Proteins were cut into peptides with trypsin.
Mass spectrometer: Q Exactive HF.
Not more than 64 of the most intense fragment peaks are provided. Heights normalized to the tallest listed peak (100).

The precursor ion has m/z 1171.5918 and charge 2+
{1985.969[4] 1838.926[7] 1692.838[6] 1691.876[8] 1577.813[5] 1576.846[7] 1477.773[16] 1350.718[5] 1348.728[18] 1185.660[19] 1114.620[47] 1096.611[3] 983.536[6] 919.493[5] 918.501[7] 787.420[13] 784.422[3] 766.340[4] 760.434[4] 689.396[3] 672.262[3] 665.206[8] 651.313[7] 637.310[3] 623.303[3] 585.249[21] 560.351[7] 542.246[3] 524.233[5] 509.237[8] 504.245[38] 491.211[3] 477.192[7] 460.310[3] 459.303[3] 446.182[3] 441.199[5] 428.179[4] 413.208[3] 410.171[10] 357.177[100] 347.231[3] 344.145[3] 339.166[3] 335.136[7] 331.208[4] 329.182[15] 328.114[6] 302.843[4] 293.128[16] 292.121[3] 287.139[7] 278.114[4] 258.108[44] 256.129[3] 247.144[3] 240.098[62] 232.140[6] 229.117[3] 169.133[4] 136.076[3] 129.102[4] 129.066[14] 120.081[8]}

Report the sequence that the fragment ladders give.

The precursor is at m/z 1171.5918, its charge is 2+, and its neutral mass is 2341.169 Da.

From a start of water plus a proton (19.018), the y ions read from the C-terminal end:
y2 232.140: +213.122 = a gap (could be G + R, or N + V, in either order)
y3 331.208: +99.068 = V
y4 459.303: +128.095 = K
y5 560.351: +101.048 = T
y6 689.396: +129.045 = E
y7 760.434: +71.038 = A
y9 918.501: +158.067 = a gap (could be A + S, or G + T, in either order)
y11 1114.620: +196.119 = a gap (could be P + V, in either order)
y12 1185.660: +71.040 = A
y13 1348.728: +163.068 = Y
y14 1477.773: +129.045 = E
y15 1576.846: +99.073 = V
y17 1838.926: +262.080 = a gap (could be D + F, or D + M(+15.99), or M + M, in either order)
From the last y ion to the intact peptide (MH+): 503.25 = a gap (residues unknown)

b series read N-terminus first; origin at a proton (1.007):
b2 258.108: +257.101 = a gap (could be A + W, or E + Q, in either order)
b3 357.177: +99.069 = V
b4 504.245: +147.068 = F
b5 651.313: +147.068 = F
b6 766.340: +115.027 = D

What the steps support is (257.101 Da)VFFDVEYA(196.119 Da)(158.067 Da)AETKV(213.122 Da); they leave the rest open.

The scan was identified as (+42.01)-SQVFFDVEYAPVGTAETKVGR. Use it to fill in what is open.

The gap of 257.101 is (+42.01)-SQ, calculated 257.101.
The gap of 196.119 is PV, calculated 196.121.
The gap of 158.067 is GT, calculated 158.069.
The gap of 213.122 is GR, calculated 213.123.
Calculated mass 2341.159 Da; observed 2341.169 Da.

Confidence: near certain
Matched peaks:
b3 357.177
b2-H2O 240.098
y11 1114.620
b2 258.108
b4 504.245
y12 1185.660
y13 1348.728
y14 1477.773
a3 329.182
internal FFD 410.171
internal VFFD 509.237
Imm-F 120.081
y15 1576.846
y5 560.351
y17 1838.926
b5 651.313
y9 918.501
y2 232.140
b6 766.340
y3 331.208
y7 760.434
b3-H2O 339.166
internal FDVE 491.211
internal DVE 344.145
internal VE 229.117
internal VF 247.144
y11-H2O 1096.611
y6 689.396
Imm-Y 136.076
y4 459.303